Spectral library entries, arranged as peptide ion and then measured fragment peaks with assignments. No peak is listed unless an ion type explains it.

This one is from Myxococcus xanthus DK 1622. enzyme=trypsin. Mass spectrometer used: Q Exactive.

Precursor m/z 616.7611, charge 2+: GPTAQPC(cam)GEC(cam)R
101.072 / 3 = imm. Q; 127.087 / 18 = a2+; 155.081 / 21 = b2+
175.119 / 7 = y1+; 200.103 / 3 = AQ internal; 228.134 / 2 = a3+
238.118 / 10 = b3-H2O+; 256.129 / 18 = b3+; 299.172 / 3 = a4+
309.156 / 14 = b4-H2O+; 327.166 / 10 = b4+; 335.148 / 8 = y2+
389.649 / 2 = y6++; 437.215 / 4 = b5-H2O+; 455.228 / 3 = b5+
521.208 / 3 = y4+; 761.273 / 2 = y6-NH3+; 778.296 / 100 = y6+
889.326 / 10 = y7-NH3+; 906.350 / 12 = y7+; 977.390 / 11 = y8+
1078.438 / 8 = y9+
Match probability: 99%

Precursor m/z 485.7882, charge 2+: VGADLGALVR
72.082 / 100 = imm. V; 86.097 / 56 = imm. L/I; 101.071 / 5 = GA-CO internal
129.066 / 5 = GA internal; 129.103 / 13 = a2+; 143.118 / 15 = LG-CO internal
157.097 / 41 = b2+; 158.091 / 5 = y1-NH3+; 171.113 / 8 = LG internal
175.119 / 21 = y1+; 228.134 / 9 = b3+; 244.093 / 10 = GAD internal
343.162 / 10 = b4+; 387.271 / 6 = y3+; 458.310 / 6 = y4+
515.331 / 44 = y5+; 628.415 / 22 = y6+; 743.442 / 17 = y7+
814.480 / 12 = y8+; 871.498 / 30 = y9+
Match probability: 99%